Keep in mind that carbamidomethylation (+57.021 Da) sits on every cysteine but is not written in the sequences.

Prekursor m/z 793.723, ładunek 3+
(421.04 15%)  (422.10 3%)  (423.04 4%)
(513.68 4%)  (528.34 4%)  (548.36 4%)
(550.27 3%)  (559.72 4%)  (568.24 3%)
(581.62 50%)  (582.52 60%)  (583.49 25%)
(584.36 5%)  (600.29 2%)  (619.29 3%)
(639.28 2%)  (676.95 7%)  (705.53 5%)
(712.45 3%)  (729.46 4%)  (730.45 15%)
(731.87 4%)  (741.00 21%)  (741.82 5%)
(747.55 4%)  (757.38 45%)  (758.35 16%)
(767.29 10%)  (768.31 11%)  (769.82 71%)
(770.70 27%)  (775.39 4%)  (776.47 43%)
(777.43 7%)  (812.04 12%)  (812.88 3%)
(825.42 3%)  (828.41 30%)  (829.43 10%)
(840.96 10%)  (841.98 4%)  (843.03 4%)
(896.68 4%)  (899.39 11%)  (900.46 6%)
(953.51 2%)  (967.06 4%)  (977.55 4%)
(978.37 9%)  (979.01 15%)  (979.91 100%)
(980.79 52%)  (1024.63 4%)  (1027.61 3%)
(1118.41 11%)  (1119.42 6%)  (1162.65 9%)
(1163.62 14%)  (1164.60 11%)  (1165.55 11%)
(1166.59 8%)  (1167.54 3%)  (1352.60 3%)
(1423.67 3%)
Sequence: AAEGAKPAAEGAAAADGAAAPAAADGAGK
Confidence: 99%
Modified residues: none
Elemental formula: C98H159N31O38
Bonds covered: 9 of 28
Species: Chlamydomonas reinhardtii
Precursor neutral mass: 2378.147 Da
Order taken from the database: A1-K6, P7-A9, E10-A13, G17-A18, P21-A24, D25-K29
Fragment annotation:
(421.04 15%) [none]  (422.10 3%) [none]  (423.04 4%) [none]
(513.68 4%) [none]  (528.34 4%) [b6]  (548.36 4%) [b13++]
(550.27 3%) [none]  (559.72 4%) [none]  (568.24 3%) [none]
(581.62 50%) [none]  (582.52 60%) [none]  (583.49 25%) [none]
(584.36 5%) [none]  (600.29 2%) [none]  (619.29 3%) [b15++]
(639.28 2%) [none]  (676.95 7%) [b16++]  (705.53 5%) [none]
(712.45 3%) [none]  (729.46 4%) [none]  (730.45 15%) [none]
(731.87 4%) [none]  (741.00 21%) [b18++]  (741.82 5%) [none]
(747.55 4%) [none]  (757.38 45%) [y9]  (758.35 16%) [y9 13C]
(767.29 10%) [b9]  (768.31 11%) [none]  (769.82 71%) [none]
(770.70 27%) [none]  (775.39 4%) [none]  (776.47 43%) [b19++]
(777.43 7%) [none]  (812.04 12%) [b20++]  (812.88 3%) [none]
(825.42 3%) [none]  (828.41 30%) [y10]  (829.43 10%) [y10 13C]
(840.96 10%) [none]  (841.98 4%) [none]  (843.03 4%) [none]
(896.68 4%) [none]  (899.39 11%) [y11]  (900.46 6%) [y11 13C]
(953.51 2%) [none]  (967.06 4%) [b24++]  (977.55 4%) [none]
(978.37 9%) [none]  (979.01 15%) [none]  (979.91 100%) [none]
(980.79 52%) [none]  (1024.63 4%) [none]  (1027.61 3%) [y13]
(1118.41 11%) [none]  (1119.42 6%) [none]  (1162.65 9%) [none]
(1163.62 14%) [none]  (1164.60 11%) [none]  (1165.55 11%) [none]
(1166.59 8%) [none]  (1167.54 3%) [none]  (1352.60 3%) [b16]
(1423.67 3%) [none]

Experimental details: The sample was sourced from Chlamydomonas reinhardtii. Proteins were proteolysed with trypsin. MS2 resolution: low (0.5 m/z tolerance).